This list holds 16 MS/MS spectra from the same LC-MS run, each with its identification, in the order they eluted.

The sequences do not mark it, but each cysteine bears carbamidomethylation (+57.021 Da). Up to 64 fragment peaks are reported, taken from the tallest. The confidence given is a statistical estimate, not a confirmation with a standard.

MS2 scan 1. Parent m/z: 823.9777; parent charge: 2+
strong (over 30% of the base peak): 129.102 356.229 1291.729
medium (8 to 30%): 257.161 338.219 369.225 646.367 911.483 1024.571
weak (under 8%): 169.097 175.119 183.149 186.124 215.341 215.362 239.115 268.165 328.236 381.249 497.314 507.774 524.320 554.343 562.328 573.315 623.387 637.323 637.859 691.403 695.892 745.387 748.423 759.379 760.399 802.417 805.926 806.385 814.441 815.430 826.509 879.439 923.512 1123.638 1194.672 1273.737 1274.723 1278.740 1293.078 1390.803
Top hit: AGKVPAVLYGHGKPPR
Chance of being right: 99%
Close rivals: none close
Matched intensity: 80% | Bonds covered: 12 of 15 | Protein: Large ribosomal subunit protein bL25 (rplY, Q0RCD5)
Identified fragments: 175.119: y1+ | 369.225: y3+ | 497.314: y4+ | 554.343: y5+ | 691.403: y6+ | 748.423: y7+ | 911.483: y8+ | 1024.571: y9+ | 1123.638: y10+ | 562.328: y10++ | 1194.672: y11+ | 1291.729: y12+ | 646.367: y12++ | 1390.803: y13+ | 257.161: b3+ | 356.229: b4+ | 524.320: b6+ | 623.387: b7+ | 1278.740: b13+ | 637.859: y12-NH3++ | 338.219: b4-H2O+ | 328.236: a4+ | 169.097: int(PA) | 186.124: int(GK) | 268.165: int(VPA) | 381.249: int(PAVL)

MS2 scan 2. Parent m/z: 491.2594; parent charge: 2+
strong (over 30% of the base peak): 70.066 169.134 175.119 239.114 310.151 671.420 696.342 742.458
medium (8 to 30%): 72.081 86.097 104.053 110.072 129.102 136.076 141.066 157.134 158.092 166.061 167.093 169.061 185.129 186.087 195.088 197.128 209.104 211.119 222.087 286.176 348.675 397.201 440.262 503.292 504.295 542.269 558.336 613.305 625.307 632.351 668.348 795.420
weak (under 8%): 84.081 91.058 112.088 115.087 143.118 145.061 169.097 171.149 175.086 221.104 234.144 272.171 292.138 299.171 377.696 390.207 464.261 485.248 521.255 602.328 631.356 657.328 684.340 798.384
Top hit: DGGRPAAAPVA
Chance of being right: 90%
Close rivals: none close
Matched intensity: 28% | Bonds covered: 3 of 10 | Protein: 2-isopropylmalate synthase (leuA, Q0RDJ1)
Identified fragments: 286.176: y3+ | 625.307: b7+ | 696.342: b8+ | 348.675: b8++ | 397.201: b9++ | 145.061: a2+ | 668.348: a8+ | 70.066: immonium P | 72.081: immonium V | 112.088: immonium R-NH3
Probably mixed in: THALGLAAAR (2+), giving 175.119: y1+ | 239.114: b2+ | 310.151: b3+ | 558.336: y6+ | 671.420: y7+ | 742.458: y8+

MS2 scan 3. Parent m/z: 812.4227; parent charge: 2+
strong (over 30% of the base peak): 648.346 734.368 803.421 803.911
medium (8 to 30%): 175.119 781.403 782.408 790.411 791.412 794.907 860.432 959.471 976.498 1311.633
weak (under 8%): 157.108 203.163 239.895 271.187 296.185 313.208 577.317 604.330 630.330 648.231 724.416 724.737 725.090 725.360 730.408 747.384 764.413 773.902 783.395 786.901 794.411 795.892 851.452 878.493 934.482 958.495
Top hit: RRPAPGEPDAPFGTR
Chance of being right: 90%
Close rivals: none close
Matched intensity: 76% | Bonds covered: 6 of 14 | Protein: Aspartyl/glutamyl-tRNA(Asn/Gln) amidotransferase subunit B (gatB, Q0RDI4)
Identified fragments: 175.119: y1+ | 577.317: y5+ | 648.346: y6+ | 860.432: y8+ | 1311.633: y13+ | 734.368: y14++ | 313.208: b2+ | 764.413: b7+ | 976.498: b9+ | 725.360: b14++ | 157.108: y1-H2O+ | 630.330: y6-H2O+ | 296.185: b2-NH3+ | 747.384: b7-NH3+ | 958.495: b9-H2O+ | 959.471: b9-NH3+ | 803.421: parent-H2O++ | 803.911: parent-NH3++

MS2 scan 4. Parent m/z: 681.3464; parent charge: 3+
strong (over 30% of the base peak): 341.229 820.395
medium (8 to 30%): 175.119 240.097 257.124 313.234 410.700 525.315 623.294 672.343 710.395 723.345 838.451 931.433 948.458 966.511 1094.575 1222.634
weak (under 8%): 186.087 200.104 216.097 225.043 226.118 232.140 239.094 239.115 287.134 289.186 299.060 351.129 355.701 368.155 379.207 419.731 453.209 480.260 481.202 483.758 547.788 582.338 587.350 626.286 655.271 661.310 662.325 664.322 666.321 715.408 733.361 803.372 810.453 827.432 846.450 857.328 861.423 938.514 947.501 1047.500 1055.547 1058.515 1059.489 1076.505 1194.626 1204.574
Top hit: RALPSGQQQQQPGGETFGR
Chance of being right: 99%
Close rivals: none close
Matched intensity: 70% | Bonds covered: 14 of 18 | Protein: Bacterial proteasome activator (FRAAL6599, Q0RBG4)
Identified fragments: 175.119: y1+ | 232.140: y2+ | 379.207: y3+ | 480.260: y4+ | 666.321: y6+ | 723.345: y7+ | 820.395: y8+ | 410.700: y8++ | 948.458: y9+ | 1076.505: y10+ | 1204.574: y11+ | 341.229: b3+ | 525.315: b5+ | 582.338: b6+ | 710.395: b7+ | 355.701: b7++ | 838.451: b8+ | 419.731: b8++ | 966.511: b9+ | 483.758: b9++ | 1094.575: b10+ | 547.788: b10++ | 1222.634: b11+ | 803.372: y8-NH3+ | 931.433: y9-NH3+ | 1058.515: y10-H2O+ | 1059.489: y10-NH3+ | 313.234: a3+ | 810.453: a8+ | 938.514: a9+ | 186.087: int(GQ) | 226.118: int(QP) | 257.124: int(QQ) | 626.286: int(PSGQQQ)
Probably mixed in: QSAQTMQGQLAAK (2+), giving 216.097: b2+ | 287.134: b3+ | 289.186: y3+ | 587.350: y6+ | 715.408: y7+ | 846.450: y8+ | 947.501: y9+

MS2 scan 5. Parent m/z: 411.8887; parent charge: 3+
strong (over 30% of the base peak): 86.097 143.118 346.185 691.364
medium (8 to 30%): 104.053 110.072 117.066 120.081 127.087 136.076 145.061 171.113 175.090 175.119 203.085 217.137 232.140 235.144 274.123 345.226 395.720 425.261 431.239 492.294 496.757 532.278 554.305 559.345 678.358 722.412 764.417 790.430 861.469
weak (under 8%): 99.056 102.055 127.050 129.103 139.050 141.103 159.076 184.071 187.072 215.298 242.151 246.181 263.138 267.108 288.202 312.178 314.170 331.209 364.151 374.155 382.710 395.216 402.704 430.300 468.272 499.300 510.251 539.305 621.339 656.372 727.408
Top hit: GLAMAVHELHR
Chance of being right: 99%
Close rivals: none close
Matched intensity: 61% | Bonds covered: 9 of 10 | Protein: Zinc protease (FRAAL6042, Q0RD08)
Identified fragments: 175.119: y1+ | 312.178: y2+ | 425.261: y3+ | 554.305: y4+ | 691.364: y5+ | 346.185: y5++ | 790.430: y6+ | 395.720: y6++ | 861.469: y7+ | 431.239: y7++ | 496.757: y8++ | 532.278: y9++ | 171.113: b2+ | 242.151: b3+ | 143.118: a2+ | 175.090: int(AM-CO) | 203.085: int(AM) | 267.108: int(HE) | 274.123: int(AMA) | 86.097: immonium L/I | 102.055: immonium E | 104.053: immonium M | 110.072: immonium H
Probably mixed in: GSGEFLGR (2+), giving 145.061: b2+ | 232.140: y2+ | 345.226: y3+ | 492.294: y4+ | 621.339: y5+ | 678.358: y6+

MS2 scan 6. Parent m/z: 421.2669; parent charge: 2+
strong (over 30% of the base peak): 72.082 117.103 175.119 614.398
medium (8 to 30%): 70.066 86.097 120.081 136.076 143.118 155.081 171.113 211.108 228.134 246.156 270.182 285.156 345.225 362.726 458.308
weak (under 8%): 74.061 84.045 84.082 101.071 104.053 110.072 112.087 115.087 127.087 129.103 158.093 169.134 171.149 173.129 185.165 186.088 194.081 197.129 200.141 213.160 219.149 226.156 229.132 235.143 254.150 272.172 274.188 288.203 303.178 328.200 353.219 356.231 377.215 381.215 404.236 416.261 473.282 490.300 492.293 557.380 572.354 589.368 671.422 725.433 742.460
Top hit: VQGVLVAR
Chance of being right: 99%
Close rivals: none close
Matched intensity: 63% | Bonds covered: 7 of 7 | Protein: ATP phosphoribosyltransferase (hisG, Q0RBH3)
Identified fragments: 175.119: y1+ | 246.156: y2+ | 345.225: y3+ | 458.308: y4+ | 557.380: y5+ | 614.398: y6+ | 742.460: y7+ | 228.134: b2+ | 285.156: b3+ | 158.093: y1-NH3+ | 229.132: y2-NH3+ | 328.200: y3-NH3+ | 725.433: y7-NH3+ | 211.108: b2-NH3+ | 200.141: a2+ | 143.118: int(VA-CO) | 171.113: int(VA) | 185.165: int(VL-CO) | 186.088: int(QG) | 213.160: int(VL) | 270.182: int(GVL) | 72.082: immonium V | 84.045: immonium Q-NH3 | 86.097: immonium L/I | 101.071: immonium Q | 112.087: immonium R-NH3
Probably mixed in: GPVVLTTR (2+), giving 155.081: b2+ | 254.150: b3+ | 353.219: b4+ | 377.215: y3+ | 490.300: y4+ | 589.368: y5+

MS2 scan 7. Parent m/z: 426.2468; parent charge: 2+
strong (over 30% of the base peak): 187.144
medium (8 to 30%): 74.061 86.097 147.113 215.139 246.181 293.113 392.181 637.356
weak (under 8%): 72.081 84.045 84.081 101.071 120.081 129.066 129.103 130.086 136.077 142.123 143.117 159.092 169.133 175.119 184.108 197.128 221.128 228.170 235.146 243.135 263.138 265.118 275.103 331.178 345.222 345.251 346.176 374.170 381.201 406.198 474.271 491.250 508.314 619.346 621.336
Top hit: TIEYVVK
Chance of being right: 99%
Close rivals: none close
Matched intensity: 84% | Bonds covered: 5 of 6 | Protein: DNA-directed RNA polymerase subunit beta (rpoB, Q0RRT0)
Identified fragments: 147.113: y1+ | 246.181: y2+ | 345.251: y3+ | 508.314: y4+ | 637.356: y5+ | 215.139: b2+ | 129.103: y1-H2O+ | 130.086: y1-NH3+ | 228.170: y2-H2O+ | 619.346: y5-H2O+ | 197.128: b2-H2O+ | 74.061: a1+ | 187.144: a2+ | 235.146: int(YV-CO) | 243.135: int(IE) | 263.138: int(YV) | 265.118: int(EY-CO) | 275.103: int(EY-H2O) | 293.113: int(EY) | 374.170: int(EYV-H2O) | 392.181: int(EYV) | 406.198: int(IEY) | 491.250: int(EYVV) | 72.081: immonium V | 84.045: immonium E-H2O | 84.081: immonium K-NH3 | 86.097: immonium L/I | 136.077: immonium Y

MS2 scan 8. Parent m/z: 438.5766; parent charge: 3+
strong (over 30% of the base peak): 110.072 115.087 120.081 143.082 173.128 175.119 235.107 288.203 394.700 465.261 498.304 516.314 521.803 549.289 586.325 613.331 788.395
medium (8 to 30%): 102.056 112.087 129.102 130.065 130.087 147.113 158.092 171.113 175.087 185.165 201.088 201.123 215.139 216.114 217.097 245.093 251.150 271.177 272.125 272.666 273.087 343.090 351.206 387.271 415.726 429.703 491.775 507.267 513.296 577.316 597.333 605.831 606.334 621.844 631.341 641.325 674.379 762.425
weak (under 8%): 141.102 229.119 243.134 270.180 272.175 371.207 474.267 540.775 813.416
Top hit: AAELVELAEGRR
Chance of being right: 99%
Close rivals: none close
Matched intensity: 31% | Bonds covered: 7 of 11 | Protein: Trehalose-phosphate synthase (otsA, Q0RB67)
Identified fragments: 175.119: y1+ | 351.206: y6++ | 415.726: y7++ | 465.261: y8++ | 521.803: y9++ | 586.325: y10++ | 621.844: y11++ | 143.082: b2+ | 272.125: b3+ | 158.092: y1-NH3+ | 813.416: y7-NH3+ | 513.296: y9-NH3++ | 577.316: y10-H2O++ | 115.087: a2+ | 102.056: immonium E | 112.087: immonium R-NH3

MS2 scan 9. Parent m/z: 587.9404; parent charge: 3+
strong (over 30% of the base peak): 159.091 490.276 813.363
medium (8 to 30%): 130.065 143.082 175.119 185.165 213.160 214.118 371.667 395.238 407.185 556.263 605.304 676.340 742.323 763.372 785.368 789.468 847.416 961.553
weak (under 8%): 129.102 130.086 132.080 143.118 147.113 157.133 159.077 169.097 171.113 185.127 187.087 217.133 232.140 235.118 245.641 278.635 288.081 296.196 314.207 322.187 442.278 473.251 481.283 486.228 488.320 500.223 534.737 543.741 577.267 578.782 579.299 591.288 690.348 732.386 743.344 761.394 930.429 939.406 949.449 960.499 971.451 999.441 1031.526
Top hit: HRFDEGAWSADPAFR
Chance of being right: 99%
Close rivals: none close
Matched intensity: 59% | Bonds covered: 9 of 14 | Protein: Aldehyde dehydrogenase (FRAAL1388, Q0RQX6)
Identified fragments: 175.119: y1+ | 322.187: y2+ | 490.276: y4+ | 245.641: y4++ | 605.304: y5+ | 676.340: y6+ | 763.372: y7+ | 949.449: y8+ | 556.263: b4+ | 278.635: b4++ | 742.323: b6+ | 371.667: b6++ | 813.363: b7+ | 407.185: b7++ | 999.441: b8+ | 500.223: b8++ | 543.741: b9++ | 473.251: y4-NH3+ | 534.737: b9-H2O++ | 785.368: a7+ | 971.451: a8+ | 159.077: int(SA) | 169.097: int(PA) | 159.091: immonium W

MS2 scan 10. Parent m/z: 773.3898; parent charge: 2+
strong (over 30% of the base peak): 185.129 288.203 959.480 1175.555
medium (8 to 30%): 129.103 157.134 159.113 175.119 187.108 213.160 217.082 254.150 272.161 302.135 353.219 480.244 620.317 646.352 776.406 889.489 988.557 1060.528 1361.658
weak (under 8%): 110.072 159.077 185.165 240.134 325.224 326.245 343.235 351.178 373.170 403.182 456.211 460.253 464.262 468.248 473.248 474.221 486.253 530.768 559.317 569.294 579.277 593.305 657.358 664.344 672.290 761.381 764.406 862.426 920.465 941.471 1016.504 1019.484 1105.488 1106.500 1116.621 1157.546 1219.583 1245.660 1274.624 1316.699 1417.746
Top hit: IASVDTPTDSVGDIR
Chance of being right: 99%
Close rivals: none close
Matched intensity: 73% | Bonds covered: 12 of 14 | Protein: Acyl-CoA dehydrogenase (Flavoprotein), adaptive response (Transcription activated by Ada) (aidB, Q0RSL7)
Identified fragments: 175.119: y1+ | 288.203: y2+ | 460.253: y4+ | 559.317: y5+ | 646.352: y6+ | 761.381: y7+ | 862.426: y8+ | 959.480: y9+ | 480.244: y9++ | 1060.528: y10+ | 530.768: y10++ | 1175.555: y11+ | 1274.624: y12+ | 1361.658: y13+ | 185.129: b2+ | 272.161: b3+ | 486.253: b5+ | 941.471: y9-H2O+ | 1157.546: y11-H2O+ | 579.277: y11-H2O++ | 254.150: b3-H2O+ | 353.219: b4-H2O+ | 468.248: b5-H2O+ | 569.294: b6-H2O+ | 157.134: a2+ | 159.077: int(AS) | 159.113: int(SV-CO) | 187.108: int(SV) | 217.082: int(DT) | 302.135: int(SVD) | 373.170: int(ASVD) | 403.182: int(SVDT)

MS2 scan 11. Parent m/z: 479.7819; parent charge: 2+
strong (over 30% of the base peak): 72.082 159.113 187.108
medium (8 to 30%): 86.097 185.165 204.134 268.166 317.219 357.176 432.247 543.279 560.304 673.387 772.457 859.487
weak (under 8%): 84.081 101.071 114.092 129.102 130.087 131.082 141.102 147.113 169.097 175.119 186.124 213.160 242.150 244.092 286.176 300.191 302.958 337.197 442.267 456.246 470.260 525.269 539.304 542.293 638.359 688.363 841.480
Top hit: VSVLQDIGK
Chance of being right: 99%
Close rivals: none close
Matched intensity: 95% | Bonds covered: 8 of 8 | Protein: Tellurium resistance protein (FRAAL4961, Q0RFY7)
Identified fragments: 147.113: y1+ | 204.134: y2+ | 317.219: y3+ | 432.247: y4+ | 560.304: y5+ | 673.387: y6+ | 337.197: y6++ | 772.457: y7+ | 859.487: y8+ | 187.108: b2+ | 286.176: b3+ | 129.102: y1-H2O+ | 130.087: y1-NH3+ | 186.124: y2-H2O+ | 300.191: y3-NH3+ | 542.293: y5-H2O+ | 543.279: y5-NH3+ | 841.480: y8-H2O+ | 169.097: b2-H2O+ | 268.166: b3-H2O+ | 159.113: a2+ | 185.165: int(VL-CO) | 213.160: int(VL) | 242.150: int(LQ) | 244.092: int(QD) | 357.176: int(LQD) | 456.246: int(VLQD) | 470.260: int(LQDI) | 72.082: immonium V | 84.081: immonium K-NH3 | 86.097: immonium L/I | 101.071: immonium Q

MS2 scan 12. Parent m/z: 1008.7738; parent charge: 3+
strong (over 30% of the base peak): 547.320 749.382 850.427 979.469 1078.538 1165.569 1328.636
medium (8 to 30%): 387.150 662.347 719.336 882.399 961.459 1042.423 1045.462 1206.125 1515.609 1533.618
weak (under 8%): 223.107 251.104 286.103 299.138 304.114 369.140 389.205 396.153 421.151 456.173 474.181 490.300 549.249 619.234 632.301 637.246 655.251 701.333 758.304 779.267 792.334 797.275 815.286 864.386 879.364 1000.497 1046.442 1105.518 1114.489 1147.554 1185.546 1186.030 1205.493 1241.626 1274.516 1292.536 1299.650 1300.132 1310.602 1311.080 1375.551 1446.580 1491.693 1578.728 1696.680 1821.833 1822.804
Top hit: SDTTSYCPYKGDASYYSVETSDGTTLR
Chance of being right: 99%
Close rivals: none close
Matched intensity: 77% | Bonds covered: 16 of 26 | Protein: DUF427 domain-containing protein (FRAAL0533, Q0RT93)
Identified fragments: 490.300: y4+ | 547.320: y5+ | 662.347: y6+ | 749.382: y7+ | 850.427: y8+ | 979.469: y9+ | 1078.538: y10+ | 1165.569: y11+ | 1328.636: y12+ | 1491.693: y13+ | 1578.728: y14+ | 1821.833: y17+ | 1105.518: y20++ | 304.114: b3+ | 655.251: b6+ | 815.286: b7+ | 1375.551: b12+ | 1446.580: b13+ | 1533.618: b14+ | 1696.680: b15+ | 961.459: y9-H2O+ | 1147.554: y11-H2O+ | 286.103: b3-H2O+ | 387.150: b4-H2O+ | 474.181: b5-H2O+ | 637.246: b6-H2O+ | 797.275: b7-H2O+ | 1515.609: b14-H2O+ | 758.304: b14-H2O++ | 223.107: int(SY-CO) | 251.104: int(SY) | 421.151: int(YCP) | 549.249: int(CPYK) | 632.301: int(PYKGDA)

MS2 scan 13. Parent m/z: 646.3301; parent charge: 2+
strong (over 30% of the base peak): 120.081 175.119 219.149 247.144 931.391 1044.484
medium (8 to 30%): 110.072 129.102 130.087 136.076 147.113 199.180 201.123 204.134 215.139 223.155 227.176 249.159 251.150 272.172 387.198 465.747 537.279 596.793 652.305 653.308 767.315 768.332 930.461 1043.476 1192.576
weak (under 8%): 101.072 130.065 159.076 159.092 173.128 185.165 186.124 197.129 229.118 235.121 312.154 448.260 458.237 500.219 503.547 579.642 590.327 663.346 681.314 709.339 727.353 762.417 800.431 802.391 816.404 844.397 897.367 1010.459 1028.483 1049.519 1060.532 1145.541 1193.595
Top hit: VFDYRYPFGK
Chance of being right: 99%
Close rivals: none close
Matched intensity: 45% | Bonds covered: 6 of 9 | Protein: Aminopeptidase N (FRAAL1858, Q0RPM3)
Identified fragments: 147.113: y1+ | 204.134: y2+ | 448.260: y4+ | 465.747: y7++ | 1192.576: y9+ | 596.793: y9++ | 247.144: b2+ | 844.397: b6+ | 1145.541: b9+ | 129.102: y1-H2O+ | 130.087: y1-NH3+ | 186.124: y2-H2O+ | 1028.483: y8-NH3+ | 219.149: a2+ | 816.404: a6+ | 120.081: immonium F | 136.076: immonium Y

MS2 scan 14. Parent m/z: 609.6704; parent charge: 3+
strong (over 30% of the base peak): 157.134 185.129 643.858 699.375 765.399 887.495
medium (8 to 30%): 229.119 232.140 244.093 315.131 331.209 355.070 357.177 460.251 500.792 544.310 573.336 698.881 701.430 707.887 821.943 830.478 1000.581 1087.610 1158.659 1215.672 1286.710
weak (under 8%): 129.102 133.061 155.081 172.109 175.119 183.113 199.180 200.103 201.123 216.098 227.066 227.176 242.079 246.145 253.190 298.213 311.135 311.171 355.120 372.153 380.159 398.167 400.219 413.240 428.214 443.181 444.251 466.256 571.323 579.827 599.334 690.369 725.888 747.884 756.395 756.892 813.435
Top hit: ALLDQAGASLGEKIEVGR
Chance of being right: 99%
Close rivals: none close
Matched intensity: 89% | Bonds covered: 16 of 17 | Protein: Elongation factor Ts (tsf, Q0RDQ5)
Identified fragments: 175.119: y1+ | 232.140: y2+ | 331.209: y3+ | 460.251: y4+ | 573.336: y5+ | 701.430: y6+ | 830.478: y7+ | 887.495: y8+ | 444.251: y8++ | 1000.581: y9+ | 500.792: y9++ | 1087.610: y10+ | 544.310: y10++ | 1158.659: y11+ | 579.827: y11++ | 1215.672: y12+ | 1286.710: y13+ | 643.858: y13++ | 707.887: y14++ | 765.399: y15++ | 821.943: y16++ | 185.129: b2+ | 298.213: b3+ | 413.240: b4+ | 599.334: y12-H2O++ | 698.881: y14-H2O++ | 699.375: y14-NH3++ | 756.395: y15-H2O++ | 756.892: y15-NH3++ | 157.134: a2+ | 172.109: int(QA-CO) | 183.113: int(SL-H2O) | 199.180: int(LL-CO) | 200.103: int(QA) | 201.123: int(SL) | 216.098: int(GAS) | 227.176: int(LL) | 229.119: int(LD) | 244.093: int(DQ) | 315.131: int(DQA) | 357.177: int(LDQ) | 372.153: int(DQAG) | 428.214: int(LDQA)

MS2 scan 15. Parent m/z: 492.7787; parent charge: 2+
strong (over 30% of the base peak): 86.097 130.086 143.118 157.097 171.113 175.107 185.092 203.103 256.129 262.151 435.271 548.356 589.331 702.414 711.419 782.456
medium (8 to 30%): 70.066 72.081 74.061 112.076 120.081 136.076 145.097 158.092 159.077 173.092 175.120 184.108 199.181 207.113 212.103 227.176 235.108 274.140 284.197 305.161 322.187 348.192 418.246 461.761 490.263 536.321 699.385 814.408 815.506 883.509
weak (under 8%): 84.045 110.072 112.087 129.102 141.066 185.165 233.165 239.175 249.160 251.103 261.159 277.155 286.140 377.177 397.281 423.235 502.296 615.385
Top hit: TTAYLLFR
Chance of being right: 99%
Close rivals: none close
Matched intensity: 56% | Bonds covered: 7 of 7 | Protein: 1,4-dihydroxy-6-naphtoate synthase (mqnD, Q0RB30)
Identified fragments: 175.120: y1+ | 322.187: y2+ | 435.271: y3+ | 548.356: y4+ | 711.419: y5+ | 782.456: y6+ | 883.509: y7+ | 203.103: b2+ | 274.140: b3+ | 158.092: y1-NH3+ | 305.161: y2-NH3+ | 418.246: y3-NH3+ | 185.092: b2-H2O+ | 256.129: b3-H2O+ | 74.061: a1+ | 175.107: a2+ | 145.097: int(TA-CO) | 173.092: int(TA) | 199.181: int(LL-CO) | 207.113: int(AY-CO) | 227.176: int(LL) | 233.165: int(LF-CO) | 235.108: int(AY) | 249.160: int(YL-CO) | 261.159: int(LF) | 277.155: int(YL) | 348.192: int(AYL) | 86.097: immonium L/I | 112.087: immonium R-NH3 | 120.081: immonium F | 136.076: immonium Y
Probably mixed in: AVLLVLDSR (2+), giving 171.113: b2+ | 262.151: y2+ | 284.197: b3+ | 377.177: y3+ | 397.281: b4+ | 490.263: y4+ | 589.331: y5+ | 702.414: y6+

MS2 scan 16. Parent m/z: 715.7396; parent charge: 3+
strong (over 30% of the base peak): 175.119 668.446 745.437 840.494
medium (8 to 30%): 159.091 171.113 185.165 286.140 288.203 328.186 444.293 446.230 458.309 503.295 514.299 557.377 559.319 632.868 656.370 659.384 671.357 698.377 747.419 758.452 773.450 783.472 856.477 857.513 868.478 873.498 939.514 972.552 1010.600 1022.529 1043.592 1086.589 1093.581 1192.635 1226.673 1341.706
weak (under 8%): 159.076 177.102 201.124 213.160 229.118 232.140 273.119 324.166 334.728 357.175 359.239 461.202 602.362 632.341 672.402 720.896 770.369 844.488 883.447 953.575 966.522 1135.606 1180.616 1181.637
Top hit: KVLQGFYEGLGIGDPLAVIR
Chance of being right: 90%
Close rivals: none close
Matched intensity: 38% | Bonds covered: 9 of 19 | Protein: Histidine--tRNA ligase (hisS, Q0RDU0)
Identified fragments: 175.119: y1+ | 288.203: y2+ | 458.309: y4+ | 668.446: y6+ | 334.728: y6++ | 783.472: y7+ | 840.494: y8+ | 953.575: y9+ | 1010.600: y10+ | 1022.529: b9+ | 1135.606: b10+ | 1192.635: b11+ | 656.370: b6-NH3+ | 286.140: int(IGD) | 357.175: int(EGLG)
Probably mixed in: VIDLYSVKPVDAATLLEAAR (3+), giving 213.160: b2+ | 328.186: b3+ | 559.319: y5+ | 672.402: y6+ | 773.450: y7+ | 844.488: y8+ | 1226.673: y12+

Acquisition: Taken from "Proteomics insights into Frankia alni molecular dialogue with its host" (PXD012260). Source species: Frankia alni ACN14a. Sample conditions: strain: ACN14a. Digestion was done with trypsin. Mass spectrometer: Q Exactive.